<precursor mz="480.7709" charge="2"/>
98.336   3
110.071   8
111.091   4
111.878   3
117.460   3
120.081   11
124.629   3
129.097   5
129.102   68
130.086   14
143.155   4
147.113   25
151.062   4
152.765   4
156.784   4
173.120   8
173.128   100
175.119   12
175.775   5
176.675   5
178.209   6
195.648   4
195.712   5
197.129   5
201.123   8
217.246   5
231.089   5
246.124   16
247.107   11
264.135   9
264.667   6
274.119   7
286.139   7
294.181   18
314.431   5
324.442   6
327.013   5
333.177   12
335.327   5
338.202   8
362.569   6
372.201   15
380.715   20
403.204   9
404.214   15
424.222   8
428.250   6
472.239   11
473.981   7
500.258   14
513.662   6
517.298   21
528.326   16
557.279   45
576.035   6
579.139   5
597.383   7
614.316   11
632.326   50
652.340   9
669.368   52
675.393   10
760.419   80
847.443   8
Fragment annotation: 129.102 y1-H2O, 130.086 y1-NH3, 147.113 y1, 173.128 a2, 201.123 b2, 333.177 y3, 372.201 y7-NH3++, 380.715 y7++, 404.214 y4, 428.250 y8-H2O++, 517.298 y5, 614.316 y6-H2O, 632.326 y6, 760.419 y7
Shortlist: {"SIKDLAGEK": 0.99}
Modifications: none; Formula: C41H73N11O15; Precursor error: -1.6 ppm; Bond coverage: 6 of 8; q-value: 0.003; From protein: Peptidase family S33 (Fjoh_0592, A5FMD7)
Apparently also in the isolation window: LGDFPQKR, 2+, precursor 480.77. Ions: 175.119 y1, 286.139 b3, 528.326 y4, 675.393 y5, 847.443 y7

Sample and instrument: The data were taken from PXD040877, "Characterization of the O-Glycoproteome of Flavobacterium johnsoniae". The specimen is from Flavobacterium johnsoniae UW101. Conditions of this sample: strain: UW101; extract: SDS-PAGE gel bands, trypsin digest. Protein cleavage by trypsin. Data were collected on Orbitrap Fusion Lumos.